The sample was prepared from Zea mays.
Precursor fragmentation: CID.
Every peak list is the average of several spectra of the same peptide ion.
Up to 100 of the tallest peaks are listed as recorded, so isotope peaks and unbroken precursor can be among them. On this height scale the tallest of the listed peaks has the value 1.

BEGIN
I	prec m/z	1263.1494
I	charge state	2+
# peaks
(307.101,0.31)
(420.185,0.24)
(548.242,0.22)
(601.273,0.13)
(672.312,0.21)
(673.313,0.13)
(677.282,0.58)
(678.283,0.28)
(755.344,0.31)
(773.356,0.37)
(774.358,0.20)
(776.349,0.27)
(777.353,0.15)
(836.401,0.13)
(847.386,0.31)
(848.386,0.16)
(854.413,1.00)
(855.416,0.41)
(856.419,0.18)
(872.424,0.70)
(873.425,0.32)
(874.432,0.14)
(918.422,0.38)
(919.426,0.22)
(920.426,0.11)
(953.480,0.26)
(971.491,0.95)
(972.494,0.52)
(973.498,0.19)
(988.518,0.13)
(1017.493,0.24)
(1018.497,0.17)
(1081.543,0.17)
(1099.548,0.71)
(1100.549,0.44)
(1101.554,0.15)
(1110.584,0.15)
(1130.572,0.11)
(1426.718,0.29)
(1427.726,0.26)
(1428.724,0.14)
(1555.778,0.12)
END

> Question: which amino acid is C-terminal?
Glutamine, written Q.

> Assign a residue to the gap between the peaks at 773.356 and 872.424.
Spacing 99.068 -> valine (V), residue mass 99.068.

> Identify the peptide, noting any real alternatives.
{"AATLEDATVVQPAQIVAAVEQIC[+57.0215]Q": "99%"}

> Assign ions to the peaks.
y2: 307.101
y3: 420.185
y4: 548.242
y5: 677.282
y6: 776.349
y7: 847.386
y8: 918.422
y9: 1017.493
y10: 1130.572
y13: 1426.718
b6: 601.273
b7: 672.312
b8: 773.356
b9: 872.424
b10: 971.491
b11: 1099.548
b8-H2O: 755.344
b9-H2O: 854.413
b10-H2O: 953.480
b11-H2O: 1081.543
b7 iso1: 673.313
y5 iso1: 678.283
b8 iso1: 774.358
y6 iso1: 777.353
y7 iso1: 848.386
b9-H2O iso1: 855.416
b9-H2O iso2: 856.419
b9 iso1: 873.425
b9 iso2: 874.432
y8 iso1: 919.426
y8 iso2: 920.426
b10 iso1: 972.494
b10 iso2: 973.498
y9 iso1: 1018.497
b11 iso1: 1100.549
b11 iso2: 1101.554
y13 iso1: 1427.726
y13 iso2: 1428.724

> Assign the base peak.
What appears at m/z 854.413 is b9-H2O, namely the first 9 residues (AATLEDATV), charge 1+ after loss of water.

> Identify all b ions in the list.
b6, b7, b8, b9, b10 and b11.

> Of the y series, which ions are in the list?
y2, y3, y4, y5, y6, y7, y8, y9, y10 and y13.